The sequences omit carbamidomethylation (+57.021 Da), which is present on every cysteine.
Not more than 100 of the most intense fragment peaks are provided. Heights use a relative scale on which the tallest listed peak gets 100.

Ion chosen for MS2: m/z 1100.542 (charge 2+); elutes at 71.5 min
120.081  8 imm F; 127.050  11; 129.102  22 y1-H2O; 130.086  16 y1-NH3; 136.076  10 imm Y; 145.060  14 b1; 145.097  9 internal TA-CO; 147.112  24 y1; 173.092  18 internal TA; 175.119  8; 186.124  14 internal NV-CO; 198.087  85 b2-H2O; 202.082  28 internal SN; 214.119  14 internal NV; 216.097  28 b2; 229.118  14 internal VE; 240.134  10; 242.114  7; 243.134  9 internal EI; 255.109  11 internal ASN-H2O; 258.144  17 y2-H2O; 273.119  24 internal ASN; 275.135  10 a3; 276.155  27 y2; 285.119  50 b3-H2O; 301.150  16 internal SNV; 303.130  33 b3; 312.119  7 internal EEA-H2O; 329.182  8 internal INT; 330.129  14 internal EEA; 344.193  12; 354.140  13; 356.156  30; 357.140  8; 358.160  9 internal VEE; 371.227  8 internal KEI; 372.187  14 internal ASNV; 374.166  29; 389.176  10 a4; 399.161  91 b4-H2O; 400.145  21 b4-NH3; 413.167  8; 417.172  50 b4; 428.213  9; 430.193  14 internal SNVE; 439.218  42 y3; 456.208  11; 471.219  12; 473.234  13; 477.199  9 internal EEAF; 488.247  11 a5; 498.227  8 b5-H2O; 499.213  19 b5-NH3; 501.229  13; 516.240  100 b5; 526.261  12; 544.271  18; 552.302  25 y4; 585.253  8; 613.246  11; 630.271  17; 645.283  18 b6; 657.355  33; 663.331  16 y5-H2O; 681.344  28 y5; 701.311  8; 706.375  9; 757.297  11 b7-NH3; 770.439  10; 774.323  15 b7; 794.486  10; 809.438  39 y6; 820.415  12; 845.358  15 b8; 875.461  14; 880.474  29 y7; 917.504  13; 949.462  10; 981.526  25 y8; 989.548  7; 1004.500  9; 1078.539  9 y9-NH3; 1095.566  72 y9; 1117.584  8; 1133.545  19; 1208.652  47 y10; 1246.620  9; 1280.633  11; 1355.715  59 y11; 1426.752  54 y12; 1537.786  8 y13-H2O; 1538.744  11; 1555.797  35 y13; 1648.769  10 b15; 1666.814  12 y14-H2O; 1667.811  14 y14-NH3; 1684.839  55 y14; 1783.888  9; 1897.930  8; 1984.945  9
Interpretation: (carb)-TASNVEEAFINTAKEIYEK, 0.99
PTMs: carbamylation on the N-terminus; Calculated monoisotopic mass: 2199.0695 Da; Protein match: Ras-related protein Rab-2A (RAB2A, P61019); Residues: 152-170; Order not shown by the fragments: none

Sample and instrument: Origin (species): Homo sapiens. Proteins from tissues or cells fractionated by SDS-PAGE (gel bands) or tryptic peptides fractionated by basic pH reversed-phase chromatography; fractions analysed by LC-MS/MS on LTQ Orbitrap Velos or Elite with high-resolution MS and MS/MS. Recorded for this sample: clinical group: histologically normal; time: fetal; material: testis; extract: basic reversed-phase peptide fractionation; method: basic reversed-phase fractionation, LTQ Orbitrap Elite; fraction: 04. Protease used: trypsin. Note that fragmentation was by HCD.